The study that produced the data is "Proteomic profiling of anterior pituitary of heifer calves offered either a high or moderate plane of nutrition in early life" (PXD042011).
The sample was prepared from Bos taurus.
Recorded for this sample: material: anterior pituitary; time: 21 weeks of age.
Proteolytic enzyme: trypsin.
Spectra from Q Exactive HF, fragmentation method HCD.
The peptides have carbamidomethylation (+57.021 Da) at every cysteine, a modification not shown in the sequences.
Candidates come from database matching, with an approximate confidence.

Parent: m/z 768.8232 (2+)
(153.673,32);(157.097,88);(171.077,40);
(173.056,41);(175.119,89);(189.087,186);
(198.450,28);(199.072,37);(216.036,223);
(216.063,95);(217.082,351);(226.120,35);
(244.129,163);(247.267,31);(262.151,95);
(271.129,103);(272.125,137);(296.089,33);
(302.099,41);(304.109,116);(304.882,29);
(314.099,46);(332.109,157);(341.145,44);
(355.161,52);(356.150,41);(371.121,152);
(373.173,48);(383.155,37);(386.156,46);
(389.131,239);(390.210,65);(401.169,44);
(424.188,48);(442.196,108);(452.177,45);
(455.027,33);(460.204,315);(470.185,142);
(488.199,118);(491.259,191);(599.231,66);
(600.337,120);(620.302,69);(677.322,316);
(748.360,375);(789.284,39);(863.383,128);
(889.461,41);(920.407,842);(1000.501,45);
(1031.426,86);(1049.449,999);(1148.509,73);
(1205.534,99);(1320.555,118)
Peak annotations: 175.119 [y1] | 262.151 [y2] | 390.210 [y3] | 491.259 [y4] | 620.302 [y5] | 677.322 [y6] | 748.360 [y7] | 863.383 [y8] | 920.407 [y9] | 1049.449 [y10] | 1148.509 [y11] | 1205.534 [y12] | 1320.555 [y13] | 217.082 [b2] | 332.109 [b3] | 389.131 [b4] | 488.199 [b5] | 789.284 [b8] | 199.072 [b2-H2O] | 314.099 [b3-H2O] | 371.121 [b4-H2O] | 470.185 [b5-H2O] | 599.231 [b6-H2O] | 189.087 [a2] | 460.204 [a5] | 157.097 [int. GV] | 173.056 [int. DG] | 272.125 [int. DGV] | 302.099 [int. EDG] | 401.169 [int. EDGV]
Peptide matches:
1. SEDGVEGDAGETQSR - secure, 99%
Monoisotopic mass: 1535.6336 Da
Error: -1.1 ppm
Cleavages seen: 13 of 14
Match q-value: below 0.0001
Taxon: Bos taurus